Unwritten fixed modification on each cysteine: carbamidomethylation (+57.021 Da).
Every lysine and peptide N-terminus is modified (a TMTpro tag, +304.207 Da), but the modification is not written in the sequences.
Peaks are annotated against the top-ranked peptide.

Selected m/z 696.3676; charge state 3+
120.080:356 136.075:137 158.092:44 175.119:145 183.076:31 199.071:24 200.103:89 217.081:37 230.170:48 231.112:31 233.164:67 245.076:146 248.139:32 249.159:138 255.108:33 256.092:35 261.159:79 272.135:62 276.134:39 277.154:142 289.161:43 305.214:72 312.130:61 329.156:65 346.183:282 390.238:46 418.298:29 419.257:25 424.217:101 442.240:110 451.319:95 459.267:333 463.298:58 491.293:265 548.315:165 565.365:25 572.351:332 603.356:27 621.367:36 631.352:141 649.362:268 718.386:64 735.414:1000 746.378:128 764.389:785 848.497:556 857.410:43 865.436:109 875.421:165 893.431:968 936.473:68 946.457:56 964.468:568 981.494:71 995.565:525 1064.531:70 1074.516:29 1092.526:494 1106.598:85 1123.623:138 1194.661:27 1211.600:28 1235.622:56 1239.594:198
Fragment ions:
y6 735.414
b5 893.431
b4 764.389
b6 964.468
y7 848.497
y8 995.565
b7 1092.526
imm(F) 120.080
y4 459.267
y5 572.351
y3 346.183
b3 649.362
b1 491.293
b8 1239.594
b2 548.315
b5-H2O 875.421
internal DE 245.076
y1 175.119
internal IY 277.154
b3-H2O 631.352
internal IY-CO 249.159
y9 1123.623
imm(Y) 136.075
b4-H2O 746.378
y4-NH3 442.240
a5 865.436
internal AQ 200.103
y9-NH3 1106.598
internal FI 261.159
whole tag 305.214
a7 1064.531
a6 936.473
internal FI-CO 233.164
y3-NH3 329.156
y6-NH3 718.386
y2-NH3 272.135
a1 463.298
b6-H2O 946.457
internal IYI 390.238
y1-NH3 158.092
y2 289.161
internal QF 276.134
internal TD 217.081
a3 621.367
internal QF-CO 248.139
b7-H2O 1074.516
a8 1211.600
y10 1194.661
internal TD-H2O 199.071
Possible sequences:
- WGTDEAQFIYILGNR: 0.99
Mods: only the fixed ones | Molecular formula: C90[13C]7H144N22[15N]2O27 | Calculated mass: 2086.0808 Da | Mass error: +0.1 ppm | Matched intensity: 93% | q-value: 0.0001 | Precursor neutral mass: 2086.081 Da

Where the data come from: Source organism: Mus musculus. Sample details: material: chondrocytes; extract: total protein (unenriched); fraction: 10. The protease here was trypsin. Instrument | Orbitrap Fusion Lumos.